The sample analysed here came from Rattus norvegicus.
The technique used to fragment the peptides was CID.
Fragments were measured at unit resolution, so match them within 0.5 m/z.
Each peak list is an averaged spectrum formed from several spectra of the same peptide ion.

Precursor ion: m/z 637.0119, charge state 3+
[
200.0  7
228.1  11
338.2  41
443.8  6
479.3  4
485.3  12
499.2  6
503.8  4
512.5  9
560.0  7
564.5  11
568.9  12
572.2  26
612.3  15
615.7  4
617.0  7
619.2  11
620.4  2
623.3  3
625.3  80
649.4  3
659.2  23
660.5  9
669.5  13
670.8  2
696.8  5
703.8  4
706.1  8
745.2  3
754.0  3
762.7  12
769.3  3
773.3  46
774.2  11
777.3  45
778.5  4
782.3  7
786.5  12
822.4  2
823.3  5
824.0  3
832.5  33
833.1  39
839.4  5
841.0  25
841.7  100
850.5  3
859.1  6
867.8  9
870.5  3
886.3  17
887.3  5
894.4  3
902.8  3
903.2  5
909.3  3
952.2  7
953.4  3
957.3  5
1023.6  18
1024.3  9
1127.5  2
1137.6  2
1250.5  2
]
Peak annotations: 228.1 = b2+, 338.2 = y2+, 443.8 = y7++, 479.3 = y8++, 485.3 = y3+, 499.2 = b5+, 512.5 = b11++, 560.0 = b12-H2O++, 564.5 = y10++, 568.9 = b12++, 572.2 = y4+, 612.3 = b6+, 617.0 = b13-H2O++, 649.4 = y12++, 659.2 = y5+, 660.5 = b14-H2O++, 669.5 = b14++ or b7+, 696.8 = y13-H2O++, 706.1 = y13++, 762.7 = y14++, 773.3 = y6+, 774.2 = y6+ isotope, 777.3 = b16-H2O++, 786.5 = b16++, 822.4 = b9-NH3+, 832.5 = y16-H2O++, 839.4 = b9+, 841.7 = y16++, 859.1 = b17-H2O++, 867.8 = b17++, 886.3 = y7+, 887.3 = y7+ isotope, 957.3 = y8+, 1023.6 = b11+, 1127.5 = y10+
Top candidate: NLGTLLGLGLALNSSM(+15.99)YR
Estimated probability: 99%
Mods: oxidation on M16
Elemental formula: C83H141N23O26S
Bond coverage: 14 of 17
Protein match: Glucose-6-phosphatase catalytic subunit 1 (G6pc1, P43428)
Taxon: Rattus norvegicus
Stretches of unproven order: N1-L2, G3-T4, G7-L8